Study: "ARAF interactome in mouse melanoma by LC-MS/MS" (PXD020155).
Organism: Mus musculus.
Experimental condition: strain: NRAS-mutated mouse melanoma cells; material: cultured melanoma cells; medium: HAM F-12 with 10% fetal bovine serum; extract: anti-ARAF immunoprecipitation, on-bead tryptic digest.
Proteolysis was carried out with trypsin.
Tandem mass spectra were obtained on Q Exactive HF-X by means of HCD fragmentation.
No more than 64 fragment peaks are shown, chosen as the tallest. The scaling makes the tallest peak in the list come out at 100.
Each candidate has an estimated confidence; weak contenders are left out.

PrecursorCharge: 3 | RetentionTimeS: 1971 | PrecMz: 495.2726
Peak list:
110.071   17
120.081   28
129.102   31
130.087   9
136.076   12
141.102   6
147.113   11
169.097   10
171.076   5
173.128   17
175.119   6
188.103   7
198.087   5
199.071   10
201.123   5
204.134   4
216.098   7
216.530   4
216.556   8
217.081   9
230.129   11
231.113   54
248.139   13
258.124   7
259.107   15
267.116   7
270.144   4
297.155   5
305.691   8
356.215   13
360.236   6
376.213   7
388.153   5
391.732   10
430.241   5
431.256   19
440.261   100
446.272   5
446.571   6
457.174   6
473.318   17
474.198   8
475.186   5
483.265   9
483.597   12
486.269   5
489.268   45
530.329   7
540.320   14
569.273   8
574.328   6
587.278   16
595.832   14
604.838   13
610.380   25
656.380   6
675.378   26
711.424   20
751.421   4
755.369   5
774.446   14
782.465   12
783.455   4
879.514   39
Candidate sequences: {"QFESLPATHIRGK": 0.99}
Precursor mass error: +1.1 ppm; Bonds covered: 10 of 12; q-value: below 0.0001; Taxon: Mus musculus; Neutral mass: 1482.796 Da; Residues the ladder does not order: Q1-F2, S4-L5
What each peak is: y1 (147.113), y2 (204.134), y3 (360.236), y4 (473.318), y5 (610.380), y5++ (305.691), y6 (711.424), y6++ (356.215), y7 (782.465), y7++ (391.732), y8 (879.514), y8++ (440.261), y10++ (540.320), y11++ (604.838), y1-H2O (129.102), y1-NH3 (130.087), y8-H2O++ (431.256), y11-H2O++ (595.832), b2-H2O (258.124), b2-NH3 (259.107), b3-NH3 (388.153), b4-H2O (474.198), b4-NH3 (475.186), b5-H2O (587.278), b7-H2O (755.369), a2 (248.139), p-H2O+++ (489.268), int. PA-CO (141.102), int. PA (169.097), int. SL-CO (173.128), int. ES-H2O (199.071), int. SL (201.123), int. ES (217.081), int. PAT (270.144), immonium H (110.071), immonium F (120.081)